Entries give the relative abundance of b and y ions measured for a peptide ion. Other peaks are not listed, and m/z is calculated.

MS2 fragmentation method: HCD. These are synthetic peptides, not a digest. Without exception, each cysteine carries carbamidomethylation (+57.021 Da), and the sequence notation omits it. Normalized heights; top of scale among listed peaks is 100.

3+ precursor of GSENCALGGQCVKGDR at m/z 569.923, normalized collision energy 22
peak 145.061 / 6 = b2
peak 175.119 / 1 = y1
peak 238.135 / 1 = y4^2+
peak 274.103 / 3 = b3
peak 367.684 / 3 = y6^2+
peak 388.146 / 10 = b4
peak 431.714 / 1 = y7^2+
peak 460.224 / 14 = y8^2+
peak 488.735 / 100 = y9^2+
peak 545.277 / 56 = y10^2+
peak 548.177 / 11 = b5
peak 580.796 / 75 = y11^2+
peak 619.214 / 4 = b6
peak 660.811 / 39 = y12^2+
peak 709.811 / 1 = b14^2+
peak 717.832 / 54 = y13^2+
peak 732.298 / 10 = b7
peak 767.325 / 1 = b15^2+
peak 782.354 / 16 = y14^2+
peak 789.320 / 1 = b8

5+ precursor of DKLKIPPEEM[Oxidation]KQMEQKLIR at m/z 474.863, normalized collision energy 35
peak 175.119 / 100 = y1
peak 201.147 / 2 = y3^2+
peak 243.158 / 3 = b4^2+
peak 244.129 / 27 = b2
peak 265.195 / 4 = y4^2+
peak 288.203 / 37 = y2
peak 299.700 / 19 = b5^2+
peak 329.224 / 11 = y5^2+
peak 348.226 / 7 = b6^2+
peak 357.213 / 33 = b3
peak 401.287 / 40 = y3
peak 440.909 / 5 = y10^3+
peak 459.265 / 15 = y7^2+
peak 461.274 / 10 = b8^2+
peak 485.308 / 23 = b4
peak 523.295 / 9 = y8^2+
peak 529.382 / 16 = y4
peak 559.288 / 65 = y13^3+
peak 591.639 / 60 = y14^3+
peak 598.392 / 9 = b5
peak 657.441 / 11 = y5
peak 663.360 / 5 = b11^2+
peak 786.483 / 11 = y6
peak 838.429 / 9 = y13^2+

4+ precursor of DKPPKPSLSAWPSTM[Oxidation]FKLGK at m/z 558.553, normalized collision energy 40
peak 147.113 / 33 = y1
peak 204.134 / 46 = y2
peak 244.129 / 46 = b2
peak 296.694 / 10 = y5^2+
peak 317.218 / 43 = y3
peak 341.182 / 11 = b3
peak 342.188 / 9 = y9^3+
peak 370.212 / 9 = y6^2+
peak 420.736 / 12 = y7^2+
peak 438.235 / 17 = b4
peak 445.313 / 32 = y4
peak 464.252 / 10 = y8^2+
peak 511.287 / 7 = b10^2+
peak 512.778 / 100 = y9^2+
peak 566.330 / 9 = b5
peak 592.382 / 47 = y5
peak 604.327 / 4 = b11^2+
peak 605.818 / 5 = y10^2+
peak 663.382 / 4 = b6
peak 739.417 / 33 = y6
peak 833.437 / 6 = y15^2+
peak 840.465 / 29 = y7
peak 863.499 / 35 = b8
peak 927.497 / 37 = y8
peak 950.531 / 4 = b9
peak 1021.568 / 23 = b10
peak 1024.550 / 60 = y9
peak 1210.629 / 5 = y10

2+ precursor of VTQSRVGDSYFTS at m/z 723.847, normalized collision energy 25
peak 106.050 / 3 = y1
peak 201.123 / 14 = b2
peak 207.098 / 100 = y2
peak 329.182 / 1 = b3
peak 354.166 / 22 = y3
peak 416.214 / 2 = b4
peak 465.736 / 6 = b9^2+
peak 517.229 / 4 = y4
peak 547.267 / 21 = b10^2+
peak 572.315 / 20 = b5
peak 604.261 / 4 = y5
peak 620.801 / 29 = b11^2+
peak 623.789 / 6 = y11^2+
peak 671.325 / 43 = b12^2+
peak 674.312 / 4 = y12^2+
peak 728.405 / 7 = b7
peak 776.310 / 2 = y7
peak 843.432 / 21 = b8
peak 875.378 / 5 = y8
peak 930.464 / 23 = b9
peak 1031.479 / 4 = y9
peak 1093.527 / 94 = b10
peak 1118.511 / 10 = y10
peak 1240.596 / 79 = b11
peak 1246.570 / 11 = y11
peak 1341.643 / 1 = b12
peak 1347.618 / 3 = y12